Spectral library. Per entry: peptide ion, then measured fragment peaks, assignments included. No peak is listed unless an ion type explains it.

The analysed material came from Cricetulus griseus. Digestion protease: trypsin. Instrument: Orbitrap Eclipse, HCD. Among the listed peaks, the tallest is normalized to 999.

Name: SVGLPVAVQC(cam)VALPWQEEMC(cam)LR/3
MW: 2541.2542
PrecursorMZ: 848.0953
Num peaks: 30
159.113 79 a2
175.119 84 y1
187.108 78 b2
244.129 256 b3
256.145 85 internal PW-28
268.166 64 internal GLP
284.140 154 internal PW
329.219 133 a4
331.144 38 internal C(cam)VA
357.214 133 b4
367.235 53 internal VGLP
412.198 80 internal PWQ
448.235 44 y3
459.203 40 internal AVQC(cam)
495.293 57 internal PVAVQ
579.275 49 y4
624.779 410 y9^2
655.324 42 internal PVAVQC(cam)
681.321 57 y10^2
708.317 106 y5
723.442 36 b8
837.360 197 y6
965.418 246 y7
1011.528 60 b10
1151.496 145 y8
1163.622 48 b12-18
1181.633 94 b12
1248.548 999 y9
1361.632 84 y10
1432.668 97 y11
Conf.: 99%